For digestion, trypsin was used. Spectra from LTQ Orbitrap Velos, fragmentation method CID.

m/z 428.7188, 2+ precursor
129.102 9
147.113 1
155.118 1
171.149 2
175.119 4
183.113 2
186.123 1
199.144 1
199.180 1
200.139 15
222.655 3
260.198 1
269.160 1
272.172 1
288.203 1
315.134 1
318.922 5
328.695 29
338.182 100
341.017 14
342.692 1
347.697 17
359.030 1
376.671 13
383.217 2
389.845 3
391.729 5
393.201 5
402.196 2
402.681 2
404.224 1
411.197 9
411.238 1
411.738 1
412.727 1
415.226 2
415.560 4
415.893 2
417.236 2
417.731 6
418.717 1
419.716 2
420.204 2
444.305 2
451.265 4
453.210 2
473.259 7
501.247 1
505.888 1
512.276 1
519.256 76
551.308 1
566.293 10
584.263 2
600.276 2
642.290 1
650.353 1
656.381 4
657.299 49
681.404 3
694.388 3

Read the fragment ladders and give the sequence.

The precursor sits at m/z 428.7188 with charge 2+, so the neutral mass is 855.423 Da.

y-ion series, C-terminus onward, starting at 19.018 (water plus a proton):
y1 175.119: +156.101 = R
y2 338.182: +163.063 = Y
y3 453.210: +115.028 = D
y4 600.276: +147.066 = F
y5 657.299: +57.023 = G
Last y ion to MH+: 199.13 = perhaps A + K (order unknown)

b fragments, read from the N-terminus, starting with one proton (1.007):
b2 200.139: +199.132 = perhaps A + K (order unknown)
b4 404.224: +204.085 = perhaps F + G (order unknown)
b5 519.256: +115.032 = D
Going from the last b ion to the whole peptide (MH+ minus water): 319.16 = perhaps R + Y (order unknown)

The steps fix [199.132 Da]GFDYR, where a mass stands for residues that they leave open.

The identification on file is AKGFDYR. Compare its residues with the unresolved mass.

199.132 Da is AK, whose residues add up to 199.132.
The peptide's calculated mass is 855.424 Da.

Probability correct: 0.99
Marked peaks: 175.119 [y1+]; 183.113 [b2-NH3+]; 186.123 [KG internal]; 200.139 [b2+]; 338.182 [y2+]; 393.201 [y6++]; 404.224 [b4+]; 419.716 [prec-H2O++]; 420.204 [prec-NH3++]; 453.210 [y3+]; 501.247 [b5-H2O+]; 519.256 [b5+]; 600.276 [y4+]; 657.299 [y5+]